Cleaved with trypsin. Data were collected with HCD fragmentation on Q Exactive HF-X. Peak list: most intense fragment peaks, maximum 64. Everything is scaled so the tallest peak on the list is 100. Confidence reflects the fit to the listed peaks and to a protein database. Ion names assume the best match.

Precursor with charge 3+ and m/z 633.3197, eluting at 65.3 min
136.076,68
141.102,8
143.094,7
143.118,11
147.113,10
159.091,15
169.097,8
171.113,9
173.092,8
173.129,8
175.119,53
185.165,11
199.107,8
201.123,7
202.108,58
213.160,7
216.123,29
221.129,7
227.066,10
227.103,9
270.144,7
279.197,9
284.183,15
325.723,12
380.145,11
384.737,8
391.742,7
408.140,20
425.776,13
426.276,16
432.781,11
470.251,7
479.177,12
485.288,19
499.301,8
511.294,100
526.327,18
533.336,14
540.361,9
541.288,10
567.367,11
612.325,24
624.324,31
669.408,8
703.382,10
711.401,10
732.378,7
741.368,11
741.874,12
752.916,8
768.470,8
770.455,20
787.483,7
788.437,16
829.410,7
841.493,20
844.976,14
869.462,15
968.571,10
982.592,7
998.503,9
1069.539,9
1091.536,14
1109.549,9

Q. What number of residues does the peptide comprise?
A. 18 residues.

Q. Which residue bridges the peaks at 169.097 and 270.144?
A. The gap comes to 101.047. The residue that fits is threonine (T), residue mass 101.048.

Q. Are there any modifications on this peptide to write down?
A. No reportable modification.

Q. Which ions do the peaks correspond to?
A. 147.11 y1, 470.25 y3, 541.29 y4, 612.33 y5, 711.40 y6, 869.46 y8, 998.50 y9, 1069.54 y10, 741.37 y14 2+, 169.10 b2, 270.14 b3, 829.41 b8, 141.10 a2, 159.09 imm. W, 741.87 y14 2+ iso1

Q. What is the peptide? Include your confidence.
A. APTFPESVAEGTVAAWHK
Posterior probability: 0.99
Other possibilities: none in contention

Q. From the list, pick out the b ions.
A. b2, b3 and b8.